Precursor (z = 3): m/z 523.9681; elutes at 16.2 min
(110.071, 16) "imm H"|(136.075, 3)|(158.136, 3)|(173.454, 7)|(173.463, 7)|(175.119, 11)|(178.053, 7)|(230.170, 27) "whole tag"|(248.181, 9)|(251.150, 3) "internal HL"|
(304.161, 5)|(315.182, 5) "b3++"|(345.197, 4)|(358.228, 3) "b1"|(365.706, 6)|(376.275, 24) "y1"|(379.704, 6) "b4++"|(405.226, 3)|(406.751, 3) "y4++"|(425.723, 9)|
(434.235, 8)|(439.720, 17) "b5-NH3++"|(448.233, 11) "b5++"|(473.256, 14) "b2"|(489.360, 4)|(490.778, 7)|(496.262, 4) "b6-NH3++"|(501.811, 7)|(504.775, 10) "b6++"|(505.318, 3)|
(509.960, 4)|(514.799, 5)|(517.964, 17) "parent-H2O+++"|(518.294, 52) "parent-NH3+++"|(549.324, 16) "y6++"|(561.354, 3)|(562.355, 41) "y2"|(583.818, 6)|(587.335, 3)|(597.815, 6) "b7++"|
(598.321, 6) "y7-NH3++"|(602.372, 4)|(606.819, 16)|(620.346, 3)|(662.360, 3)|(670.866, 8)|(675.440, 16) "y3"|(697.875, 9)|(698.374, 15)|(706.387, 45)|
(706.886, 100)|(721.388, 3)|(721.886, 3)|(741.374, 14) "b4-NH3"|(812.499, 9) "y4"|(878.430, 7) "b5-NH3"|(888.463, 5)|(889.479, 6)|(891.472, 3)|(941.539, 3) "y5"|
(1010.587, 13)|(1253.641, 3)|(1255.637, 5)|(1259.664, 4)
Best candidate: (tmt)-QDREHLWK(tmt)
Certainty: 99%
Modifications: a TMT 6/10/11-plex tag on the N-terminus and a TMT 6/10/11-plex tag on K8
Elemental formula: C65[13C]8H114N18[15N]2O18
Precursor error: -0.3 ppm
Backbone bonds with an ion: 7 of 7
Protein: NADPH--cytochrome P450 reductase (POR, P16435)
Position in protein: 611-618

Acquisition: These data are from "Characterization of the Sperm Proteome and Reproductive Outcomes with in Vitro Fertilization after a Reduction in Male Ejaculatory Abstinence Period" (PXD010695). Species: Homo sapiens. The sample: material: sperm from semen; clinical group: normal. Protein cleavage by trypsin. The mass spectrometer used was Orbitrap Fusion, with HCD as the fragmentation method.